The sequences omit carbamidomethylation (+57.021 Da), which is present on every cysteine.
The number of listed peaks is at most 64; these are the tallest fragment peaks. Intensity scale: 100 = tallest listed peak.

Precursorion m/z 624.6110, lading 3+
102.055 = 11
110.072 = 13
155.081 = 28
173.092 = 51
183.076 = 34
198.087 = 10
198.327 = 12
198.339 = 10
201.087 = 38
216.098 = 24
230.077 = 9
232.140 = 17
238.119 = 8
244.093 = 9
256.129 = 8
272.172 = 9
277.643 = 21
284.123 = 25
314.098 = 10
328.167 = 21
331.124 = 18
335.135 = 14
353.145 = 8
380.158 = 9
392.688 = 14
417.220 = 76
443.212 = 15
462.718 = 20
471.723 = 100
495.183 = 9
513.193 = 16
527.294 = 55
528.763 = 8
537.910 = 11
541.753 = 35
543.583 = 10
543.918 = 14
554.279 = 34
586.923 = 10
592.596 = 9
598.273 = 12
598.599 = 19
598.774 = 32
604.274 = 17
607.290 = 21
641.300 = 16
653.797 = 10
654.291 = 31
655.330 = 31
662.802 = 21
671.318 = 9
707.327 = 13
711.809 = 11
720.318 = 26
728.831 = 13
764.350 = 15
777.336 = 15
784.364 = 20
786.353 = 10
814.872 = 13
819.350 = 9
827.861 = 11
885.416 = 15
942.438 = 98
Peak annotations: a1 = 102.055 | Imm-H = 110.072 | a2 = 173.092 | b2-H2O = 183.076 | int. TN-H2O = 198.087 | b2 = 201.087 | int. TN = 216.098 | int. ND = 230.077 | y2 = 232.140 | int. DQ = 244.093 | y5^2 = 277.643 | b3-H2O = 284.123 | y6^2 = 328.167 | int. TND = 331.124 | y7^2 = 392.688 | y4 = 417.220 | y8^2 = 443.212 | y9-H2O^2 = 462.718 | y9^2 = 471.723 | b5-H2O = 513.193 | y5 = 554.279 | y11-NH3^2 = 598.774 | y11^2 = 607.290 | y6 = 655.330 | y12-NH3^2 = 662.802 | y12^2 = 671.318 | y13-NH3^2 = 720.318 | y13^2 = 728.831 | y14-NH3^2 = 777.336 | y7 = 784.364 | y15-NH3^2 = 827.861 | y8 = 885.416 | y9 = 942.438
Best match: EATNDQN[+0.9840]RGTETHGQGR
Chance of being right: 55%
Competing matches: EATNDQNR[+0.9840]GTETHGQGR 30%; EATNDQ[+0.9840]NRGTETHGQGR 10%
Protein: Cornulin (CRNN, Q9UBG3)
Neutral mass: 1870.811 Da

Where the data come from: The sample was prepared from Homo sapiens. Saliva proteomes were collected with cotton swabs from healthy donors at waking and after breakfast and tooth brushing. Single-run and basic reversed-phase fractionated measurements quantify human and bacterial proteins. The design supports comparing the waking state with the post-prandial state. The sample: material: saliva; clinical group: healthy; fraction: 7. Frag. method: HCD.